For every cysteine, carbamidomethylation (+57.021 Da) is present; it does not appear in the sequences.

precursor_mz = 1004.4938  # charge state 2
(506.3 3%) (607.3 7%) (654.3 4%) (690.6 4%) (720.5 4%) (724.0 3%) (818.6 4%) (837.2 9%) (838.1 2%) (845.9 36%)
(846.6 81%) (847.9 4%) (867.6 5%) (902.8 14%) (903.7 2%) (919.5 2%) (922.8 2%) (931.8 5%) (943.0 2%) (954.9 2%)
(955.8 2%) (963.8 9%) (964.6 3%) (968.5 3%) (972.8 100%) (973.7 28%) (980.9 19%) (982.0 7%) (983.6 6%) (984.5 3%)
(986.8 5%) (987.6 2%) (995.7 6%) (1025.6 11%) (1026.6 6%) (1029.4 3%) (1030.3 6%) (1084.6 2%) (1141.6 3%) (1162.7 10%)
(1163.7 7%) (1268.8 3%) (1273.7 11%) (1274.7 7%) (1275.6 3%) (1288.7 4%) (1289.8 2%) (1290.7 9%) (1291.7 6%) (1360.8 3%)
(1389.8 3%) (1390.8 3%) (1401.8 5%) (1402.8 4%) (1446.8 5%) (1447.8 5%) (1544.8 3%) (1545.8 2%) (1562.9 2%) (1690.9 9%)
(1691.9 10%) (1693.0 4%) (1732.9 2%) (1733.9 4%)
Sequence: GM[Oxidation]IPFGVQHGTFLTTEEK
P(correct): 99%
PTMs: oxidation on M2; Molecular formula: C90H138N22O28S; Calculated mass: 2006.9772 Da; Share of listed intensity explained: 57%; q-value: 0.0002; Species: Chlamydomonas reinhardtii
What each peak is:
506.3: y4
607.3: y5
690.6: a7
720.5: y6
724.0: y13^2
818.6: a8
837.2: y15-H2O^2
845.9: y15^2
846.6: b8
867.6: y7
902.8: y16^2
968.5: y8
983.6: b9
984.5: b9 iso1
995.7: parent-H2O^2
1025.6: y9
1026.6: y9 iso1
1141.6: b11
1162.7: y10
1163.7: y10 iso1
1273.7: y11-NH3
1274.7: y11-NH3 iso1
1288.7: b12
1289.8: b12 iso1
1290.7: y11
1291.7: y11 iso1
1389.8: y12
1390.8: y12 iso1
1401.8: b13
1402.8: b13 iso1
1446.8: y13
1447.8: y13 iso1
1690.9: y15
1691.9: y15 iso1
1732.9: b16

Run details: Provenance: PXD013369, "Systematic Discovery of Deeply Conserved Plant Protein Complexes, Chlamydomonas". The sample material stems from Chlamydomonas reinhardtii. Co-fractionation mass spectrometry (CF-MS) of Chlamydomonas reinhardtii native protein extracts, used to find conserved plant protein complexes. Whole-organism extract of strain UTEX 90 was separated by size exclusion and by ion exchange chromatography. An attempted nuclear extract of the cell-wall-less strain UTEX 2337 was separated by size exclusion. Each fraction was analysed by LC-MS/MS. Sample details: run type: fraction series; strain: UTEX 2337 (cell wall-less); material: whole cells; extract: nuclear extract (CelLytic PN kit); method: size exclusion fractionation (BioSep-SEC-s4000), Orbitrap Fusion; fraction: 27. The proteins had been digested by trypsin. MS2 resolution: low (0.5 m/z tolerance).